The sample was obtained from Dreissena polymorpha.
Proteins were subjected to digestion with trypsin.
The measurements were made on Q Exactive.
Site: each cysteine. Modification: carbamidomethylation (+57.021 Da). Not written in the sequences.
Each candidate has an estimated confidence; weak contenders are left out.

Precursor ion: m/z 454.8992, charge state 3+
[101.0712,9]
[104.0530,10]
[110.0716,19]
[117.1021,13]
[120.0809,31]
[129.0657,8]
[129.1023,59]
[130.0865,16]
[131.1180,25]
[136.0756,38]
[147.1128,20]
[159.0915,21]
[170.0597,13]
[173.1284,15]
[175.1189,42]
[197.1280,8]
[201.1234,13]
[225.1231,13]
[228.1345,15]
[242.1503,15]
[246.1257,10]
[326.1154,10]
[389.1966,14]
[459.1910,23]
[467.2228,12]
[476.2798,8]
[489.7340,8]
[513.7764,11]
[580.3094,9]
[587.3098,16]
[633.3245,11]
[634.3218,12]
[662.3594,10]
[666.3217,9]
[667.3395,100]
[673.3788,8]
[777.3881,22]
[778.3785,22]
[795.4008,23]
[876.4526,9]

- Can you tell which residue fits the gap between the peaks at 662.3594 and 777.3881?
  The spacing comes out at 115.0287. That corresponds to aspartate (D), residue mass 115.0269.

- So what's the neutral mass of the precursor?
  M = (m/z − 1.00728) × 3 = 1361.676 Da.

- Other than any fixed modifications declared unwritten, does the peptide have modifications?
  No, none.

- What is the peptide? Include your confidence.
  VQQMVDWNSKK (99%)

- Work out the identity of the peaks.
  - y1, 147.1128
- y4, 476.2798
- y5, 662.3594
- y6, 777.3881
- y6^2, 389.1966
- y7, 876.4526
- b2, 228.1345
- y1-H2O, 129.1023
- y1-NH3, 130.0865
- Imm-Q, 101.0712
- Imm-M, 104.0530
- Imm-W, 159.0915

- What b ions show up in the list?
  b2.

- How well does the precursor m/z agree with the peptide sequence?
  Computed m/z 454.8993, giving -0.3 ppm error.

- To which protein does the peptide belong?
  Tumor suppressor candidate 3 (DPMN_116978, A0A9D4KPN3), residues 36 to 46.